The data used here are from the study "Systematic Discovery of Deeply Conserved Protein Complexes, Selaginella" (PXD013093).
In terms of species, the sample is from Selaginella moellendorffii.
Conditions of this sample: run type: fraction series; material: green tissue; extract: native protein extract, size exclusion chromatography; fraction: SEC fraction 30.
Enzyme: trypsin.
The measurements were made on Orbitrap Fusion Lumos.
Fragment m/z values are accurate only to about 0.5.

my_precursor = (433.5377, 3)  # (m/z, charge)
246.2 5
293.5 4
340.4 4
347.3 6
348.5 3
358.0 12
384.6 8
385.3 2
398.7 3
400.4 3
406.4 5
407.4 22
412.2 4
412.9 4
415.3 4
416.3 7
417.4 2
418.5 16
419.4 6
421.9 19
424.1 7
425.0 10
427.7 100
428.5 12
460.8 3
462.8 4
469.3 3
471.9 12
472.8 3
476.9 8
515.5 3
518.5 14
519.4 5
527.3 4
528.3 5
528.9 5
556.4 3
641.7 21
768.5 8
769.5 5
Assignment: QDLEVESHDAR (prob. 0.99)
PTMs: none; Theoretical neutral mass: 1297.5899 Da; Precursor mass error: +1.1 ppm; Bond coverage: 4 of 10; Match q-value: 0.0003; Measured neutral mass: 1297.591 Da; Order not fixed by the main ion series: Q1-D2, V5-D9, A10-R11
Ions assigned: y2 at 246.2, y7²⁺ at 407.4, y8²⁺ at 471.9, y9²⁺ at 528.3, b9²⁺ at 527.3, b9-H2O²⁺ at 518.5, b6²⁺ or y6²⁺ at 358.0, p-H2O³⁺ at 427.7